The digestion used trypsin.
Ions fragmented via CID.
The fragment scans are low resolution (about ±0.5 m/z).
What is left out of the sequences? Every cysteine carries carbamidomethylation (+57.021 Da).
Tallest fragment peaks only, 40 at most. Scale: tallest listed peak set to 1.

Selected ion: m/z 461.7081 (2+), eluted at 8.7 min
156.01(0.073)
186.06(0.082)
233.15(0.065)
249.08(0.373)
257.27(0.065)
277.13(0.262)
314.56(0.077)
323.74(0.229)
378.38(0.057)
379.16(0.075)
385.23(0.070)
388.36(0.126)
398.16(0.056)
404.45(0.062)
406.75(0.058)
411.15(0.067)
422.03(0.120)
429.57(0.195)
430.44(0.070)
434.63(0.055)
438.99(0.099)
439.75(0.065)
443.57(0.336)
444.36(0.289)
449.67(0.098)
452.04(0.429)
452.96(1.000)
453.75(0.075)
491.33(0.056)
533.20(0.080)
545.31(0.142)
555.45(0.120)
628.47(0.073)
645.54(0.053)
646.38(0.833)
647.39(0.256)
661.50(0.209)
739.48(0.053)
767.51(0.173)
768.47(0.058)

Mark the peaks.
y1 at 156.01, a2 at 249.08, y2 at 257.27, b2 at 277.13, y5++ at 323.74, y3 at 385.23, y6++ at 388.36, p-H2O++ at 452.96, y4 at 545.31, y5-H2O at 628.47, y5 at 646.38, y5 M+1 at 647.39, a6 at 739.48, b6 at 767.51, b6 M+1 at 768.47

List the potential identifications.
FETCKTH [99%]

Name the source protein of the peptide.
Succinate--CoA ligase [ADP-forming] subunit alpha (sucD, P80865), residues 294 to 300.

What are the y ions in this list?
y1, y2, y3, y4, y5 and y6.

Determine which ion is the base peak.
That's p-H2O++ at m/z 452.96, in other words the whole peptide after loss of water.

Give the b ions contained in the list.
b2 and b6.